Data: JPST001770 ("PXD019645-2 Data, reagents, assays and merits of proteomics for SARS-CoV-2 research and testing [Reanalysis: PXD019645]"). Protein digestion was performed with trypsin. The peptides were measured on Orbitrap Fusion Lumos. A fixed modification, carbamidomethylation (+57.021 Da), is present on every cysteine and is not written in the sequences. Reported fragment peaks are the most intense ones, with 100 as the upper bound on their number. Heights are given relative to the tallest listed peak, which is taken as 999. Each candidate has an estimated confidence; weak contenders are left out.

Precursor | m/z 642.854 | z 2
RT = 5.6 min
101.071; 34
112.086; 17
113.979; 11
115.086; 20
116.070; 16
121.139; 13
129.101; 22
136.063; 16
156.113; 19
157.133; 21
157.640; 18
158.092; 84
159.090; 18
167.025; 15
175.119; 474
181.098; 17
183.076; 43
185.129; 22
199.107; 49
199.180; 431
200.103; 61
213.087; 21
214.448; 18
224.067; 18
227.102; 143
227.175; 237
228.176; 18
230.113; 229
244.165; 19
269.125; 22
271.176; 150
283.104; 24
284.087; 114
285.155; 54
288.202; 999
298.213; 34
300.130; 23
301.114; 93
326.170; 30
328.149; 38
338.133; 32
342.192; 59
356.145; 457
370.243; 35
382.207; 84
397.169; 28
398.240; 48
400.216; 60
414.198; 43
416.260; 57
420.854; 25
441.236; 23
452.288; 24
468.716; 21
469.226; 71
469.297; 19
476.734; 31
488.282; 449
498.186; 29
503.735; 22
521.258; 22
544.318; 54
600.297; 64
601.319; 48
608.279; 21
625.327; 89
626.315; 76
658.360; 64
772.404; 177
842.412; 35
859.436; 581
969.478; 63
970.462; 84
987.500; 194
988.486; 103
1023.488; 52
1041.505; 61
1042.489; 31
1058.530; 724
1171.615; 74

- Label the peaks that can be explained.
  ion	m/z
Q immonium	101.071
R-NH3 immonium	112.086
int. LA-CO	157.133
y1-NH3	158.092
y1	175.119
int. LA	185.129
a2	199.180
int. AQ	200.103
b2	227.175
b2 M+1	228.176
y2-NH3	271.176
y2	288.202
b3	298.213
int. LAQS	400.216
y3	416.260
y9-NH3^2	521.258
y4	544.318
y5	658.360
y6	772.404
y7-NH3	842.412
y7	859.436
y8-H2O	969.478
y8-NH3	970.462
y8	987.500
y9-NH3	1041.505
y9	1058.530
y10	1171.615

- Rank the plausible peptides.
  ILAQSNNQQLR - 99%